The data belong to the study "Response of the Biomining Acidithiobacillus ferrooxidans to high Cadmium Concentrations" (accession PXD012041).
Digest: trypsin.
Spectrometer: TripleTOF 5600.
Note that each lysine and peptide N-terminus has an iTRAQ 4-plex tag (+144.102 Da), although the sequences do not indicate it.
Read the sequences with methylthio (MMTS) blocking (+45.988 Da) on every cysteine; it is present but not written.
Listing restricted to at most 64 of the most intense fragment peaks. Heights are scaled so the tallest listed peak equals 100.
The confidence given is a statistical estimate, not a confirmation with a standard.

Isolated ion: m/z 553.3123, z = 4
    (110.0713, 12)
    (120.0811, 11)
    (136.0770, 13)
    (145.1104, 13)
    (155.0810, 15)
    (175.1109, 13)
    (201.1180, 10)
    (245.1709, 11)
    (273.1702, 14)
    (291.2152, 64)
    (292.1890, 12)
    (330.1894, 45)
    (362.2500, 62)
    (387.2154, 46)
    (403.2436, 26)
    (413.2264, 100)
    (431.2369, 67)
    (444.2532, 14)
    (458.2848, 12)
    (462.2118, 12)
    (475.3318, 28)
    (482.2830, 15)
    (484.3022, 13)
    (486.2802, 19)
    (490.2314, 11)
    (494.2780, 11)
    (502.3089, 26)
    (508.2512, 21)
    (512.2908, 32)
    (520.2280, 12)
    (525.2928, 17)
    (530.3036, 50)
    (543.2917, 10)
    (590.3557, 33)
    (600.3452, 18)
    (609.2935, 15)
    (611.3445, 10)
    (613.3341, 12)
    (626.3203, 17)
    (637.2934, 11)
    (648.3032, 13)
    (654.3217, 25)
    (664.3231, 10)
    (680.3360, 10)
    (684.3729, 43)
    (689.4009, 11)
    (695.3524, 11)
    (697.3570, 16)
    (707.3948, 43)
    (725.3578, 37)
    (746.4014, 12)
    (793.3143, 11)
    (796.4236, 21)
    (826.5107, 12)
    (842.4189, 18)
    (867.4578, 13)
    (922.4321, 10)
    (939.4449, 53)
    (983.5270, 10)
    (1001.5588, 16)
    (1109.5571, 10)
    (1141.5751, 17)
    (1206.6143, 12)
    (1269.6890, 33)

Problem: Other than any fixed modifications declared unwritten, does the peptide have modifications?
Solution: The answer is no.

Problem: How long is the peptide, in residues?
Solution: 20 amino acid residues.

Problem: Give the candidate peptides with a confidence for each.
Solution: GAGTVPGIPGVRDEAVDLAK (0.99)

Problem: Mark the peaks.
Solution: 145.1104 = cleaved tag, 155.0810 = int PG, 245.1709 = a2, 273.1702 = b2, 291.2152 = y1, 330.1894 = b3, 362.2500 = y2, 403.2436 = a4, 413.2264 = b4-18, 431.2369 = b4, 475.3318 = y3, 502.3089 = a5, 512.2908 = b5-18, 530.3036 = b5, 590.3557 = y4, 654.3217 = int PGVRDE, 684.3729 = b7, 707.3948 = y12^2+

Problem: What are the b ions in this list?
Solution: b2, b3, b4, b5 and b7.

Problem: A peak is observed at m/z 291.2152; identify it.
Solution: m/z 291.2152 corresponds to y1, i.e. the last residue (K), charge 1+.

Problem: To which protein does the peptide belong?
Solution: UDP-N-acetylglucosamine 3-dehydrogenase (gnnA, B7JA34), residues 246 to 265.